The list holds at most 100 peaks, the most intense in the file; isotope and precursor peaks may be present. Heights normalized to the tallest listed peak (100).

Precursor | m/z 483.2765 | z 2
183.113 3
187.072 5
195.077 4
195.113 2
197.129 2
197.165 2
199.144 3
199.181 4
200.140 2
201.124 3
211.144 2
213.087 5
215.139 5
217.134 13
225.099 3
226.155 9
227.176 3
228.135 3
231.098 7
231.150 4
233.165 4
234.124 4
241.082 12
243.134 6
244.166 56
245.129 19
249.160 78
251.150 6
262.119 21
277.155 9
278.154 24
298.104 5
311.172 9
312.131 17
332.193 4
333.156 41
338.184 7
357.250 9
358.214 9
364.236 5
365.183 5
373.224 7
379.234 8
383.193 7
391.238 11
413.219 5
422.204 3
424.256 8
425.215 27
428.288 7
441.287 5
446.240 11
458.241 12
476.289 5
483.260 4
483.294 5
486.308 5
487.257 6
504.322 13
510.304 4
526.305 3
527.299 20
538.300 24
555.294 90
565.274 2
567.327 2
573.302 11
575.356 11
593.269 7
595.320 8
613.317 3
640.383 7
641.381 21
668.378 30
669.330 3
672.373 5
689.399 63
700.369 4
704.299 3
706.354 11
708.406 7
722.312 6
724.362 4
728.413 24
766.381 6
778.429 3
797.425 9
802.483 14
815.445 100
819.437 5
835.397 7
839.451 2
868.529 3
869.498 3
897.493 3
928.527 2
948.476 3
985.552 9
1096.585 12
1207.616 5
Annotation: 244.166: y2 | 357.250: y3 | 428.288: y4 | 575.356: y5 | 689.399: y6 | 802.483: y7 | 277.155: b2 | 819.437: b7 | 226.155: y2-H2O | 672.373: y6-NH3 | 249.160: a2 | 332.193: internal-FAL | 333.156: internal-NFA | 446.240: internal-INFA
Proposed peptide: YINFALPK, high, 99%
Modified residues: none; Molecular formula: C48H72N10O11; Error: +0.3 ppm; Intensity explained: 28%; Bond coverage: 7 of 7; Species: Saccharomyces cerevisiae

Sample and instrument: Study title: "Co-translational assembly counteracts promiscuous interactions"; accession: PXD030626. This sample is of Saccharomyces cerevisiae origin. Experimental condition: material: affinity pull-down eluate. Digestion enzyme: trypsin. Instrument | Orbitrap Fusion Lumos. Fragment peaks have been charge-reduced to 1+ wherever their charge could be determined.